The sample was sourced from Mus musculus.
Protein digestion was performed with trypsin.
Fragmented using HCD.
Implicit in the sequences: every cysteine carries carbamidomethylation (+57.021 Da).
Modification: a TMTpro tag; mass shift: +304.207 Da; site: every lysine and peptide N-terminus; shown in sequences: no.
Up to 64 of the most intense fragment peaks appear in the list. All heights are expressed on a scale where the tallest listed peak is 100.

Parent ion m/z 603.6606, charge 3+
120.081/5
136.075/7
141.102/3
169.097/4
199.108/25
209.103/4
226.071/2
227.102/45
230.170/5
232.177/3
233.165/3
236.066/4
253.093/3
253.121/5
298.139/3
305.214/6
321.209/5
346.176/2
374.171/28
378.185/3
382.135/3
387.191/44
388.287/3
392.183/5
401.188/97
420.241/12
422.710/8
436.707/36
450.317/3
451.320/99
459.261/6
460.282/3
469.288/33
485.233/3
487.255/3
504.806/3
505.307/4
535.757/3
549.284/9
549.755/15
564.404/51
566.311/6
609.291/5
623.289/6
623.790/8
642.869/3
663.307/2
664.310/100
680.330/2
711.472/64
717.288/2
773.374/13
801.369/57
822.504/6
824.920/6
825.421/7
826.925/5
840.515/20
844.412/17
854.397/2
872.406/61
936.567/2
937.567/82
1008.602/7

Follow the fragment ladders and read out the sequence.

Precursor m/z = 603.6606, charge = 3+, neutral mass = 1807.960 Da.

Starting from water plus a proton (19.018), the y series reads from the C-terminus:
y1 451.320: +432.302 = K(+304.21)
y2 564.404: +113.084 = L/I
y3 711.472: +147.068 = F
y4 840.515: +129.043 = E
y5 937.567: +97.052 = P
y6 1008.602: +71.035 = A
From the last y ion up to MH+: 800.37 = residues not identified by this step

The b series goes from the N-terminus, and its starting value is a proton (1.007):
b1 420.241: +419.234 = D with the terminal +304.21
b2 549.284: +129.043 = E
b3 664.310: +115.026 = D
b4 801.369: +137.059 = H
b5 872.406: +71.037 = A

Spectrum assigned to DEDHAPEFIK (calc. 1807.960 Da). The masses do not tell L from I, so that choice is not read from the ladders.

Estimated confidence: 99%
Assignments: 120.08 -> imm. F | 141.10 -> internal AP-CO | 169.10 -> internal AP | 199.11 -> internal PE-CO | 209.10 -> internal HA | 227.10 -> internal PE | 253.09 -> internal DH | 298.14 -> internal APE | 305.21 -> cleaved tag | 374.17 -> internal PEF | 382.14 -> internal EDH | 392.18 -> b4-H2O 2+ | 401.19 -> b4 2+ | 420.24 -> b1 | 436.71 -> b5 2+ | 451.32 -> y1 | 460.28 -> y5-H2O 2+ | 469.29 -> y5 2+ | 485.23 -> b6 2+ | 487.26 -> internal PEFI | 504.81 -> y6 2+ | 549.28 -> b2 | 549.76 -> b7 2+ | 564.40 -> y2 | 623.29 -> b8 2+ | 623.79 -> b8 2+ isotope | 664.31 -> b3 | 711.47 -> y3 | 773.37 -> a4 | 801.37 -> b4 | 822.50 -> y4-H2O | 840.52 -> y4 | 844.41 -> a5 | 854.40 -> b5-H2O | 872.41 -> b5 | 937.57 -> y5 | 1008.60 -> y6